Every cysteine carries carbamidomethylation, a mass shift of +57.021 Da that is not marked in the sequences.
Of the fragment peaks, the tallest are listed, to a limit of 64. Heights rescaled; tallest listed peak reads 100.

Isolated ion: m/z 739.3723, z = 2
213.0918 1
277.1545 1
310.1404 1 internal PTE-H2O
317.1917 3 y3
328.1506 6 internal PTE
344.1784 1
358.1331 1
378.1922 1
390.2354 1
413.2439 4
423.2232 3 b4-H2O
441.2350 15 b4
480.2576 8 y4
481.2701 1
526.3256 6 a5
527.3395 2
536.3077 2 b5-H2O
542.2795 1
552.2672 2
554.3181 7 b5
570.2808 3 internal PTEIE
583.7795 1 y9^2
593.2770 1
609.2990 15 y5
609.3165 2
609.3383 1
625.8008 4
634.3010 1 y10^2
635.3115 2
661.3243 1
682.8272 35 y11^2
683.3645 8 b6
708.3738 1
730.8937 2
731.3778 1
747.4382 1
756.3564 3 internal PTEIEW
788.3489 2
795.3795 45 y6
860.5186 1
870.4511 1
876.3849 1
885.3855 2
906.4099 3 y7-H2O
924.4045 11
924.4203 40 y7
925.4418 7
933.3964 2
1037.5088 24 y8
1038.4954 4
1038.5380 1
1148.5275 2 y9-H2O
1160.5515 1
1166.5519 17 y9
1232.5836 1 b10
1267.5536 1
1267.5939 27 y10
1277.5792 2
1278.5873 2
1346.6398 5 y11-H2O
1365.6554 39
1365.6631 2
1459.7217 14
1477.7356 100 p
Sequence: LPTEIEWEYAAR
Posterior probability: 99%
Alternative assignments: n/a
Elemental formula: C68H100N16O21 | Explained intensity: 75% | Bonds covered: 10 of 11 | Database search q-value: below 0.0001 | Precursor neutral mass: 1476.730 Da

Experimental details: The origin of the sample is Chryseobacterium nematophagum. Sample conditions: material: culture supernatant (secreted proteins); genotype: wild type; time: overnight culture; extract: TCA precipitation. Digested with trypsin. Spectra from timsTOF HT.